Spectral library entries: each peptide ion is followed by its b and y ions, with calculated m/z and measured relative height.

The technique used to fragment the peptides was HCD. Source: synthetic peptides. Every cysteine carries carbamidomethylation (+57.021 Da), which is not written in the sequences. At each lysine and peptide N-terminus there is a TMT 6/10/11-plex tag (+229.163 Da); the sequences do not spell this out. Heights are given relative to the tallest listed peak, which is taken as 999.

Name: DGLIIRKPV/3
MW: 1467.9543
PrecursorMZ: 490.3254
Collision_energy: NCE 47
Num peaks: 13
215.1390 340 y2
345.1971 220 b1
364.7527 10 y4²⁺
402.2186 539 b2
421.2947 10 y5²⁺
449.2896 130 b6²⁺
515.3027 999 b3
562.8895 110 y8²⁺
572.3969 120 y3
628.3867 480 b4
728.4980 10 y4
741.4708 110 b5
897.5719 60 b6

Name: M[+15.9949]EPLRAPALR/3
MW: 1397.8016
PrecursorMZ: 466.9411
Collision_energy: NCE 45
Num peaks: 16
175.1190 999 y1
228.6501 100 y4²⁺
264.1686 10 y5²⁺
288.2030 70 y2
342.2192 90 y6²⁺
359.2401 130 y3
377.2056 80 b1
398.7612 20 y7²⁺
436.7467 40 b5²⁺
447.2876 410 y8²⁺
456.2929 589 y4
472.2653 10 b6²⁺
506.2482 130 b2
511.8089 100 y9²⁺
527.3300 480 y5
1022.6105 10 y9

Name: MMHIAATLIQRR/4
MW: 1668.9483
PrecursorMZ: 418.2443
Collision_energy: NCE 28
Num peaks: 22
175.1190 110 y1
286.6850 10 y4²⁺
315.1587 220 b3²⁺
331.2201 10 y2
343.2270 10 y5²⁺
361.2107 210 b1
371.7007 40 b4²⁺
393.5754 30 y10³⁺
393.7509 60 y6²⁺
407.2193 40 b5²⁺
429.2694 220 y7²⁺
442.7378 20 b6²⁺
459.2786 20 y3
464.7880 999 y8²⁺
492.2512 549 b2
493.2617 120 b7²⁺
521.3300 420 y9²⁺
572.3627 20 y4
589.8594 40 y10²⁺
629.3101 350 b3
655.3797 20 y11²⁺
685.4468 10 y5

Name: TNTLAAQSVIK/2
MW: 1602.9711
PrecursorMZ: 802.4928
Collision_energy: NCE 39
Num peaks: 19
331.2179 290 b1
376.2757 999 y1
445.2608 350 b2
489.3598 569 y2
546.3085 659 b3
588.4282 170 y3
659.3926 619 b4
675.4603 320 y4
730.4297 669 b5
801.4668 360 b6
803.5188 430 y5
874.5559 250 y6
929.5254 190 b7
945.5930 180 y7
1016.5574 180 b8
1058.6771 50 y8
1115.6259 90 b9
1159.7247 30 y9
1228.7098 40 b10

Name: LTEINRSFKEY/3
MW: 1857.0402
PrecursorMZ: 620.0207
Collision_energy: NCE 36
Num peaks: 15
182.0812 79 y1
343.2543 368 b1
444.3019 184 b2
478.7899 158 b6²⁺
522.3060 53 b7²⁺
573.3445 999 b3
643.3588 315 y8²⁺
668.3817 289 y3
686.4286 368 b4
707.8801 105 y9²⁺
758.4039 421 y10²⁺
800.4716 237 b5
815.4501 605 y4
902.4821 552 y5
1172.6261 53 y7